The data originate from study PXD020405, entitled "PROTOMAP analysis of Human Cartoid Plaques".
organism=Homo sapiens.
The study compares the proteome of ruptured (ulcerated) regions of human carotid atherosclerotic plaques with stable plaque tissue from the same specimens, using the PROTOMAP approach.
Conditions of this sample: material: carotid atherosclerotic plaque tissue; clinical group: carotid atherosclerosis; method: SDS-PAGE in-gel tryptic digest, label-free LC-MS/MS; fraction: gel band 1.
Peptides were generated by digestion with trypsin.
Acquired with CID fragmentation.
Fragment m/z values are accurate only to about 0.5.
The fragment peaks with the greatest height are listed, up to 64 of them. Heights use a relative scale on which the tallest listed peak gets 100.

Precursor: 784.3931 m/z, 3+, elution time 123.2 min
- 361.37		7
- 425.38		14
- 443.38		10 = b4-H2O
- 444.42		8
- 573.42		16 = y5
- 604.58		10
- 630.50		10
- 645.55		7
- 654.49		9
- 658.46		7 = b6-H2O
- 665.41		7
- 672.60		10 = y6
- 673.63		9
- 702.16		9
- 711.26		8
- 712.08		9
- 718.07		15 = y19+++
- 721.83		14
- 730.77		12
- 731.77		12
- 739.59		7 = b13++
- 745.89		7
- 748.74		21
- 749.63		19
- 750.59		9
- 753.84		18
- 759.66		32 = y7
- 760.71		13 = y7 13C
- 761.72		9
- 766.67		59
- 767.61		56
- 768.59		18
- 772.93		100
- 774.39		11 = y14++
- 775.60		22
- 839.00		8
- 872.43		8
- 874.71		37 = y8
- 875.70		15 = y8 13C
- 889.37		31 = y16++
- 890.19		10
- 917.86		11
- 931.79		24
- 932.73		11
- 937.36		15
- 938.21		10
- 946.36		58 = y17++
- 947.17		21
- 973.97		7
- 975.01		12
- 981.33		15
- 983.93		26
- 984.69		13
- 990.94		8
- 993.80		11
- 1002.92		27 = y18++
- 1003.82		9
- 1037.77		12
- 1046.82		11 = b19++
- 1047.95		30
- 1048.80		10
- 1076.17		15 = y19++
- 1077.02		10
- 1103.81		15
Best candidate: EAFLNTEDKGD[Carbamidomethyl]SLDSVEALIK
Assignment confidence: long shot, 30%
Other candidates: EAFLNTED[Carbamidomethyl]KGDSLDSVEALIK, long shot, 20%; EAFLNTEDKGDSLD[Carbamidomethyl]SVEALIK, long shot, 15%; EAFLNTE[Carbamidomethyl]DKGDSLDSVEALIK, long shot, 10%; other, long shot, 25%
Too few site-determining ions to place the modification firmly.
Measured neutral mass: 2350.157 Da